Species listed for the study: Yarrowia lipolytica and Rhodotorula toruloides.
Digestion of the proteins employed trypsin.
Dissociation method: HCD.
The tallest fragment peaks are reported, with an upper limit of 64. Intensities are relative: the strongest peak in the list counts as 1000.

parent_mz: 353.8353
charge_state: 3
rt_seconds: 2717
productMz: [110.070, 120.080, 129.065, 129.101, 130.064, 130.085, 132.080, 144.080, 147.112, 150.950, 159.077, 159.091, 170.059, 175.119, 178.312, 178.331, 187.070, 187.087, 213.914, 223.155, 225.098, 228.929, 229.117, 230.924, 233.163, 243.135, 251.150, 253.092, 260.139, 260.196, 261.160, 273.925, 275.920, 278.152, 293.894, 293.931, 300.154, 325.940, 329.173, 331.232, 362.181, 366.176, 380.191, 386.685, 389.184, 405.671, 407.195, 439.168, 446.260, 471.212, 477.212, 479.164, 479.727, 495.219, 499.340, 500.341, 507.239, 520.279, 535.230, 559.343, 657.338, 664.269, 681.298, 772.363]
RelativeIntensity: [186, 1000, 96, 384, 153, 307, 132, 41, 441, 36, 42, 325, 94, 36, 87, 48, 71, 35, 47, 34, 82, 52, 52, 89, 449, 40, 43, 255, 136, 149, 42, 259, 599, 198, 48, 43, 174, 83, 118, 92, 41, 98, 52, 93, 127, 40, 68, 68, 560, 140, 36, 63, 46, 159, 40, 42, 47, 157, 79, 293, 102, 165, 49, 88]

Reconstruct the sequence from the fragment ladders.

The precursor, m/z 353.8353 with charge state 3+, has neutral mass 1058.484 Da.

Reading from the C-terminal end, the y series starts at water plus a proton (19.018):
y1 147.112: +128.094 = K
y2 278.152: +131.040 = M
y3 407.195: +129.043 = E
y4 520.279: +113.084 = L/I
y5 657.338: +137.059 = H
y6 772.363: +115.025 = D
Step from the last y ion to MH+: 287.13 = a gap, perhaps M + R, or T + W

What the steps support is {287.13}DHLEMK; they leave the rest open. L is written for L/I.

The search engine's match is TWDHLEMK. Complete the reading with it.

The gap of 287.13 is TW, calculated 287.127.
Total: 1058.486 Da calculated, 1058.484 Da from the precursor.

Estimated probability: 99%
Annotated peaks: 147.112 = y1 | 129.101 = y1-H2O | 159.091 = immonium W | 130.085 = y1-NH3 | 278.152 = y2 | 110.070 = immonium H | 495.219 = DHLE internal | 520.279 = y4 | 471.212 = y7-NH3(2+) | 260.139 = a2 | 389.184 = y3-H2O | 329.173 = y5(2+) | 657.338 = y5 | 366.176 = DHL internal | 386.685 = y6(2+) | 772.363 = y6 | 407.195 = y3 | 439.168 = WDH internal | 380.191 = HLE internal | 479.727 = y7(2+) | 362.181 = HLE-H2O internal